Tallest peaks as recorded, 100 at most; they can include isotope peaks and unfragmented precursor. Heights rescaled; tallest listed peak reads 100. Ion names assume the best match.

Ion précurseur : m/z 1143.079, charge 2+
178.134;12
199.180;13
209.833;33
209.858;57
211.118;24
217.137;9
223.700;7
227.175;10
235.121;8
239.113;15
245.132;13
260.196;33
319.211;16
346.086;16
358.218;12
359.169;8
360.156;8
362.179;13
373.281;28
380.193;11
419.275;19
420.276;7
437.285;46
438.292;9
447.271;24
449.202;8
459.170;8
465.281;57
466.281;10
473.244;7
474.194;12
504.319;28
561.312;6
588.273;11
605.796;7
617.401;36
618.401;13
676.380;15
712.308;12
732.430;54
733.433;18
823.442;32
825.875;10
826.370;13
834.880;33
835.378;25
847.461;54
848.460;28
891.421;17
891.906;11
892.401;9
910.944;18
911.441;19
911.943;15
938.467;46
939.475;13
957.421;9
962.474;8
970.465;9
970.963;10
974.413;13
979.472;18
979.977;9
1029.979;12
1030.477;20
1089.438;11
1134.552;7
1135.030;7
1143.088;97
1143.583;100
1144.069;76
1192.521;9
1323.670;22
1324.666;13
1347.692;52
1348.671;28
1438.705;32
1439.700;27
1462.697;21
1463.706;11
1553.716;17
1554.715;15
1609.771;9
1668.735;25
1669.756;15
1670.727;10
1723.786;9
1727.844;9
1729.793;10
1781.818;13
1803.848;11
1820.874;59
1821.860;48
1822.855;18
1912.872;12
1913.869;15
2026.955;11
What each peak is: 199.180 -> a(2); 211.118 -> TH-CO internal; 217.137 -> IM-CO internal; 227.175 -> b(2); 235.121 -> HP internal; 239.113 -> TH internal; 245.132 -> IM internal; 260.196 -> y(2); 346.086 -> DN[Deamidated]D internal; 358.218 -> IML internal; 359.169 -> PNF internal; 360.156 -> DIM internal; 373.281 -> y(3); 437.285 -> a(4); 438.292 -> a(4) M+1; 447.271 -> b(4)-H2O; 459.170 -> LDN[Deamidated]D internal; 465.281 -> b(4); 466.281 -> b(4) M+1; 473.244 -> DIML internal; 474.194 -> PNFN[Deamidated] internal; 504.319 -> y(4); 605.796 -> b(11)++; 617.401 -> y(5); 618.401 -> y(5) M+1; 676.380 -> b(6); 732.430 -> y(6); 733.433 -> y(6) M+1; 823.442 -> b(7); 825.875 -> b(15)-H2O++; 826.370 -> b(15)-NH3++; 834.880 -> b(15)++; 835.378 -> b(15)++ M+1; 847.461 -> y(7); 848.460 -> y(7) M+1; 891.421 -> b(16)++; 910.944 -> y(16)++; 911.441 -> y(16)++ M+1; 911.943 -> y(16)++ M+2; 938.467 -> b(8); 939.475 -> b(8) M+1; 962.474 -> y(8); 970.465 -> y(17)-H2O++; 970.963 -> y(17)-H2O++ M+1; 979.472 -> y(17)++; 979.977 -> y(17)++ M+1; 1029.979 -> y(18)++; 1030.477 -> y(18)++ M+1; 1134.552 -> prec-NH3++; 1143.088 -> prec++; 1143.583 -> prec++ M+1; 1144.069 -> prec++ M+2; 1323.670 -> b(12); 1324.666 -> b(12) M+1; 1347.692 -> y(12); 1438.705 -> b(13); 1439.700 -> b(13) M+1; 1462.697 -> y(13); 1463.706 -> y(13) M+1; 1553.716 -> b(14); 1554.715 -> b(14) M+1; 1609.771 -> y(14); 1668.735 -> b(15); 1669.756 -> b(15) M+1; 1723.786 -> y(15); 1781.818 -> b(16); 1803.848 -> y(16)-NH3; 1820.874 -> y(16); 1821.860 -> y(16) M+1; 1822.855 -> y(16) M+2; 1912.872 -> b(17); 1913.869 -> b(17) M+1
Assignment: IITHPNFN[Deamidated]GNTLDN[Deamidated]DIMLIK
Confidence: 98%
Modified residues: deamidation on N8 and deamidation on N14 | Molecular formula: C101H161N25O33S | Monoisotopic mass: 2284.1409 Da | Share of listed intensity explained: 83% | Cleavages seen: 15 of 19 | Measured neutral mass: 2284.143 Da

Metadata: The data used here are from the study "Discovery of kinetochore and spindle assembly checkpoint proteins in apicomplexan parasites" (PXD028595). The specimen is from Plasmodium berghei anka. The sample: strain: ANKA; extract: immunoprecipitation (on-bead digest). Recorded on Q Exactive HF.